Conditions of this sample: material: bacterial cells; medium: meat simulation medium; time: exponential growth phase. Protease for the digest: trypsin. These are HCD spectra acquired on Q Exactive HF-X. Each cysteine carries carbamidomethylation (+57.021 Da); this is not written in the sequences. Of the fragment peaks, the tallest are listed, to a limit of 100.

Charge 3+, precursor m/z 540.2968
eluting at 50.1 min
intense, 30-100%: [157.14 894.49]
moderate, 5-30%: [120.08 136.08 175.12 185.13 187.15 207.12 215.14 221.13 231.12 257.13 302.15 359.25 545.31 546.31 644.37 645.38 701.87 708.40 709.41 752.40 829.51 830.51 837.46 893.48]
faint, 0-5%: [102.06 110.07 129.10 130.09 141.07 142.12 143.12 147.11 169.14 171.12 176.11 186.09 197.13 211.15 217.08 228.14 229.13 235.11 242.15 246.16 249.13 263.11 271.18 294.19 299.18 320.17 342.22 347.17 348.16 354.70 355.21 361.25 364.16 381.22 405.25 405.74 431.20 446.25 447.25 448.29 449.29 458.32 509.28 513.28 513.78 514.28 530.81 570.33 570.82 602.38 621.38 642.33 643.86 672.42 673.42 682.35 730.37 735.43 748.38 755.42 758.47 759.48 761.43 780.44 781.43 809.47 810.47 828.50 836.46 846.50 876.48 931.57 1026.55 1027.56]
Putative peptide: QRIDELENYVLAR - 0.90
Formula: C70H115N21O23; Calculated mass: 1617.8475 Da; Error: +13.0 ppm; Backbone bonds with an ion: 9 of 12; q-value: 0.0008; Precursor neutral mass: 1617.869 Da; Order not shown by the fragments: Q1-D4
Fragment annotation: 175.12 -> y1 +R, 246.16 -> y2 +A, 359.25 -> y3 +L, 458.32 -> y4 +V, 621.38 -> y5 +Y, 735.43 -> y6 +N, 513.28 -> b4, 642.33 -> b5 +E, 755.42 -> b6 +L, 229.13 -> y2-17, 342.22 -> y3-17, 102.06 -> imm E, 136.08 -> imm Y